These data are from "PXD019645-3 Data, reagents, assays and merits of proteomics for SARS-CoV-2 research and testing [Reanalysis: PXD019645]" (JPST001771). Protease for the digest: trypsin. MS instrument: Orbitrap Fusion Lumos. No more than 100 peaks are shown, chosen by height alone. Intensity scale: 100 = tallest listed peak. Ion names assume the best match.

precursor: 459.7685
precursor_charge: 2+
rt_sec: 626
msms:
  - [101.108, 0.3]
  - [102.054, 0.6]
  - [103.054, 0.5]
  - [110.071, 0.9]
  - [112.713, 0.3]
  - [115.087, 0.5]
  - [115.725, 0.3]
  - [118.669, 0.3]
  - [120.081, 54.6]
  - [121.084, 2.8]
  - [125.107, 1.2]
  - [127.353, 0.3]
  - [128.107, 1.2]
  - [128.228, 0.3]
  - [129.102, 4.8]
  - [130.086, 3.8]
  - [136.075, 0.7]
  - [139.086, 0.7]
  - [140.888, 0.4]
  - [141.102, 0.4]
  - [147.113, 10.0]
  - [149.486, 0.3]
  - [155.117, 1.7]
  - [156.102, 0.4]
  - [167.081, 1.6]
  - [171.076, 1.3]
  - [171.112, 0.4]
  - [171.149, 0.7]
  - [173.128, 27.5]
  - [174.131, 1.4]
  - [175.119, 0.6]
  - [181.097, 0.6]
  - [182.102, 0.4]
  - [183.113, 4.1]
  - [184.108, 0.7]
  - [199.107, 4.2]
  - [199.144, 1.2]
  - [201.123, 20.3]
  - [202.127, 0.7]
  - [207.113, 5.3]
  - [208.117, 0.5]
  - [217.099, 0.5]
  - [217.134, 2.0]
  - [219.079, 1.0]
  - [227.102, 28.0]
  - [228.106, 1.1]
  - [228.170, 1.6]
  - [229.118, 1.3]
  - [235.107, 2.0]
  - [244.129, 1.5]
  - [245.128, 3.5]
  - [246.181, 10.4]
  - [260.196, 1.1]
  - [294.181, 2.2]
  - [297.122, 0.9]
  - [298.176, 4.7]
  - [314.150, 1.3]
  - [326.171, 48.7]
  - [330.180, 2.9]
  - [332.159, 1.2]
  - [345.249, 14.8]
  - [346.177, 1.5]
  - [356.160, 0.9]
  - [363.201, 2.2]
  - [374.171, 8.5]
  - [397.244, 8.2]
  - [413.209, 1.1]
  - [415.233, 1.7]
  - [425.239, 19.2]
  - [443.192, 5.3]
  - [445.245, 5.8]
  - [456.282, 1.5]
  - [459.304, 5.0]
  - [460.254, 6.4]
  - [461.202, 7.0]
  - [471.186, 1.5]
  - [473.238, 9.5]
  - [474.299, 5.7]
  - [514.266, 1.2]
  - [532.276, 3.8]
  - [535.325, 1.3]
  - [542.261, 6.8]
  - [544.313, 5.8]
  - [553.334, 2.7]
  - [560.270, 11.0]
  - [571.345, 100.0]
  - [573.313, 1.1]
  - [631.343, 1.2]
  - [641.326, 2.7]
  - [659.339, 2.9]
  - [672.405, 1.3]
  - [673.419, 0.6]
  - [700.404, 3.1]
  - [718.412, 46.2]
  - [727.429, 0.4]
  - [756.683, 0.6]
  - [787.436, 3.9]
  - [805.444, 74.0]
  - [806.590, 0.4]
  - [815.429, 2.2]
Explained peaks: 147.113 is y1 +K; 246.181 is y2 +V; 345.249 is y3 +V; 571.345 is y5 +PE; 718.412 is y6 +F; 805.444 is y7 +S; 201.123 is b2 +IS; 445.245 is b4 +FP; 129.102 is y1-H2O; 130.086 is y1-NH3; 228.170 is y2-H2O; 456.282 is y4-H2O; 553.334 is y5-H2O; 700.404 is y6-H2O; 787.436 is y7-H2O; 183.113 is b2-H2O; 330.180 is b3-H2O; 173.128 is a2; 171.149 is int VV-CO; 199.107 is int PE-CO; 199.144 is int VV; 207.113 is int SF-CO; 217.134 is int FP-CO; 227.102 is int PE; 229.118 is int EV; 235.107 is int SF; 245.128 is int FP; 314.150 is int SFP-H2O; 326.171 is int PEV; 332.159 is int SFP; 356.160 is int FPE-H2O; 374.171 is int FPE; 425.239 is int PEVV; 461.202 is int SFPE; 473.238 is int FPEV; 101.108 is Imm-K; 102.054 is Imm-E; 120.081 is Imm-F; 121.084 is Imm-F isotope; 174.131 is a2 isotope; 202.127 is b2 isotope; 208.117 is int SF-CO isotope; 228.106 is int PE isotope
Proposed peptide: ISFPEVVK, very high, 99%
Monoisotopic mass: 917.5222 Da; Neutral mass: 917.522 Da; Order not shown by the fragments: none